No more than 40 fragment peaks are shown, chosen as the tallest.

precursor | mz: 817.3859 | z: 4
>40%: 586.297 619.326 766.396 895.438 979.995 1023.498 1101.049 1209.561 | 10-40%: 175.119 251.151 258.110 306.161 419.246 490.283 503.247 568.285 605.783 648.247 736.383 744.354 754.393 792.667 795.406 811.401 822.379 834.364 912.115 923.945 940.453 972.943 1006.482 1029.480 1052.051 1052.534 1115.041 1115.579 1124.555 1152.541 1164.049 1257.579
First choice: SRSPGTPAGEGSGS[Phospho]PPKWQIGEQEFEALMR, favoured; alternatively SRSPGTPAGEGS[Phospho]GSPPKWQIGEQEFEALMR, outside chance
Source protein: Alpha-adducin (Add1, Q9QYC0) | Residues: 353-382 | Species: Mus musculus
Matched peaks under the best match: 175.119: y1, 258.110: int EQ, 306.161: y2, 419.246: y3, 490.283: y4, 503.247: y8-18^2+, 568.285: b6-18, 586.297: b6, 605.783: b14-98^2+, 619.326: y5, 736.383: b8-18, 754.393: b8, 766.396: y6, 895.438: y7, 923.945: b19-98^2+, 940.453: b10, 972.943: b19^2+, 979.995: y16^2+, 1023.498: y8, 1029.480: b20^2+, 1115.041: y20-98^2+, 1152.541: y9, 1209.561: y10

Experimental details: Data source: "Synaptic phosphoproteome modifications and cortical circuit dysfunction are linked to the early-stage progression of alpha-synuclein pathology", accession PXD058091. The sample comes from Mus musculus. Sample details: strain: C57; material: sensorimotor cortex homogenate; treatment: alpha-synuclein preformed fibrils; time: 3 months post-injection; extract: phosphopeptide enrichment (PolyMAC). The peptides result from digestion with trypsin. Instrument: Orbitrap Fusion Lumos, HCD.